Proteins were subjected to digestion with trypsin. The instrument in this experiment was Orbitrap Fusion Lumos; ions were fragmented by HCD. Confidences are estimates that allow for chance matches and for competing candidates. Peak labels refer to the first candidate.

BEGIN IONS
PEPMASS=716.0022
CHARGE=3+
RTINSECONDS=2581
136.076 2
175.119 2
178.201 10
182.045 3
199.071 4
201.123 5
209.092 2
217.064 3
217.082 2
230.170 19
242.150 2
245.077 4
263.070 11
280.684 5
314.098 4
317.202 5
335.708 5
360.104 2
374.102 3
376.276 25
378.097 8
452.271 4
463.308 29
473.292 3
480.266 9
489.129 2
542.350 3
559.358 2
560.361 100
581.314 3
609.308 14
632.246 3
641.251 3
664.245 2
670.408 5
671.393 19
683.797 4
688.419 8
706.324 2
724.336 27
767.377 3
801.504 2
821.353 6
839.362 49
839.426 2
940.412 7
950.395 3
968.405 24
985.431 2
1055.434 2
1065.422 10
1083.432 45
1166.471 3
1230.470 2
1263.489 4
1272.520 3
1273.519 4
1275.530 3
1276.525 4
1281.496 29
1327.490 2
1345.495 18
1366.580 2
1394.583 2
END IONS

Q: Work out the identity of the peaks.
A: 376.276 -> y1 +K(tmt) | 463.308 -> y2 +S | 560.361 -> y3 +P | 280.684 -> y3 2+ | 688.419 -> y4 +Q | 801.504 -> y5 +L | 317.202 -> b1 +(tmt)-S | 480.266 -> b2 +Y | 609.308 -> b3 +E | 724.336 -> b4 +D | 839.362 -> b5 +D | 968.405 -> b6 +E | 1083.432 -> b7 +D | 1230.470 -> b8 +M(ox) | 1345.495 -> b9 +D | 542.350 -> y3-H2O | 670.408 -> y4-H2O | 671.393 -> y4-NH3 | 335.708 -> y4-H2O 2+ | 706.324 -> b4-H2O | 821.353 -> b5-H2O | 950.395 -> b6-H2O | 1065.422 -> b7-H2O | 1166.471 -> b8-CH4SO | 1281.496 -> b9-CH4SO | 1327.490 -> b9-H2O | 1394.583 -> b10-CH4SO | 452.271 -> a2 | 581.314 -> a3 | 940.412 -> a6 | 1055.434 -> a7 | 217.082 -> ED-CO internal | 242.150 -> LQ internal | 245.077 -> ED internal | 263.070 -> DM(ox) internal | 360.104 -> EDD internal | 378.097 -> DM(ox)D internal | 136.076 -> Imm-Y | 230.170 -> intact tag

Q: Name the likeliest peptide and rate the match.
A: (tmt)-SYEDDEDM(ox)DLQPSK(tmt)
ID confidence: almost certain, 99%
Alternatives: none close

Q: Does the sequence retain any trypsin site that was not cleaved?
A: It has none.

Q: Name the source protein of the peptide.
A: Mini-chromosome maintenance complex-binding protein (Mcmbp, Q8R3C0), residues 167 to 180.

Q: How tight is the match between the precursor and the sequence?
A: Calculated m/z: 716.0015; error: +1.0 ppm.